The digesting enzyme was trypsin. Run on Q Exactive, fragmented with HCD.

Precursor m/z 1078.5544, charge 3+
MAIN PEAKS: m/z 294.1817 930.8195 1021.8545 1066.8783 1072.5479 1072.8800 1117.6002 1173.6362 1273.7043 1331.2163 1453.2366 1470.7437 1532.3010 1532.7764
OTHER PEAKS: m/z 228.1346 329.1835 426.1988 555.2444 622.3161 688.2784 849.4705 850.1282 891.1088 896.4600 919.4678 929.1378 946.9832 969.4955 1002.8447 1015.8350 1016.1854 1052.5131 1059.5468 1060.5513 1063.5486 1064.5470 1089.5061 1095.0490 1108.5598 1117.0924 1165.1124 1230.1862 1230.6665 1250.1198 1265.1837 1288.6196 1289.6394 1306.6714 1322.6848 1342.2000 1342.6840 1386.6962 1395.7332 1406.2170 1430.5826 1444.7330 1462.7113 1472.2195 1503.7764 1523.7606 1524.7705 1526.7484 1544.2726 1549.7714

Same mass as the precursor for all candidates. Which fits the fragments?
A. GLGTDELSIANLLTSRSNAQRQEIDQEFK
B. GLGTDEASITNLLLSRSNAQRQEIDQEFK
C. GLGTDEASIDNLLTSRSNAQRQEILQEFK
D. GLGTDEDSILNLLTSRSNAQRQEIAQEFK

Answer: D
The b and y ion matches total 12 for A, 12 for B, 12 for C and 22 for D.

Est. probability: 99%
Peak assignments: 1072.8800 = precursor-NH3+++, 1021.8545 = y27+++, 1072.5479 = precursor-H2O+++, 1273.7043 = y22++, 1470.7437 = b27++, 294.1817 = y2, 1453.2366 = y25++, 1331.2163 = y23++, 1173.6362 = y20++, 1532.3010 = y27++, 1117.6002 = y19++ isotope, 1395.7332 = y24++, 1117.0924 = y19++, 946.9832 = y16++, 1108.5598 = y19-NH3++, 1306.6714 = b24++, 1230.1862 = y21++, 1544.2726 = b28++, 688.2784 = b7, 1059.5468 = y28+++, 1322.6848 = y23-NH3++, 1002.8447 = y26+++, 228.1346 = b3, 1523.7606 = y27-NH3++, 1444.7330 = y12-NH3, 329.1835 = b4, 1386.6962 = y24-H2O++, 622.3161 = y5, 1503.7764 = y26++, 1406.2170 = b26++, 1250.1198 = b23++, 555.2444 = b6-H2O, 426.1988 = b5-H2O, 1342.2000 = b25++, 896.4600 = y15++, 1265.1837 = y22-NH3++, 1165.1124 = y20-NH3++